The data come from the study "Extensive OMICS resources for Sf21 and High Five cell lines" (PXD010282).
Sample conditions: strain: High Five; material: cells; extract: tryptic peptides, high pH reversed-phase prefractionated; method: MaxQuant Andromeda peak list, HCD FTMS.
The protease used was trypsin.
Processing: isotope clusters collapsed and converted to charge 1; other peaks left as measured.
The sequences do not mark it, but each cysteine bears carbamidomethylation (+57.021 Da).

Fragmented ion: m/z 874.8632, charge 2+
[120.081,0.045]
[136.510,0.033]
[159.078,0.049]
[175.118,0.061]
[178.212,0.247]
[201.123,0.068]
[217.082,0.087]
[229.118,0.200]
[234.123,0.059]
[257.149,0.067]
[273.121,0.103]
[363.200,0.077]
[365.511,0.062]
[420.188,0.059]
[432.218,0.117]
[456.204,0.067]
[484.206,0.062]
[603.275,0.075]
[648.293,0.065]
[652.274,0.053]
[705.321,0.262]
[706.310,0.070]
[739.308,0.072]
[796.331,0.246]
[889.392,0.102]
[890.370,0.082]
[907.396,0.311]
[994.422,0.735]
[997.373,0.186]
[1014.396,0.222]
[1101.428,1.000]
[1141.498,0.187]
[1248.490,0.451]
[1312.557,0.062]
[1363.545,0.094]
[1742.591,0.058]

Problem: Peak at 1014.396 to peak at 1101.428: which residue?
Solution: Gap 87.032: serine (S), residue mass 87.032.

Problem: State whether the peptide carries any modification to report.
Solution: Yes. Reportable: dioxidation on W8.

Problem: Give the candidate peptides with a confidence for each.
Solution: LDTGNFSW[Dioxidation]GSECSTR
How sure: strong, 90%
Alternatives: none found

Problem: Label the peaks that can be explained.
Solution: 175.118 = y_1 +R, 363.200 = y_3 +ST, 652.274 = y_5 +EC, 739.308 = y_6 +S, 796.331 = y_7 +G, 1014.396 = y_8 +W[Dioxidation], 1101.428 = y_9 +S, 1248.490 = y_10 +F, 229.118 = b_2 +LD, 648.293 = b_6, 997.373 = y_8-NH3, 484.206 = b_5-NH3, 201.123 = a_2, 159.078 = int TG, 217.082 = int DT, 273.121 = int TGN, 420.188 = int TGNF, 120.081 = imm(F)

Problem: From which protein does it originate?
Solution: Small ribosomal subunit protein eS8 (RpS8, Q8WQI5, Spodoptera frugiperda), residues 60 to 74; it is shared, with other genes numbering 3.

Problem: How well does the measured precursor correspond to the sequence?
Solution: A theoretical m/z of 874.8627 puts the error at +0.6 ppm.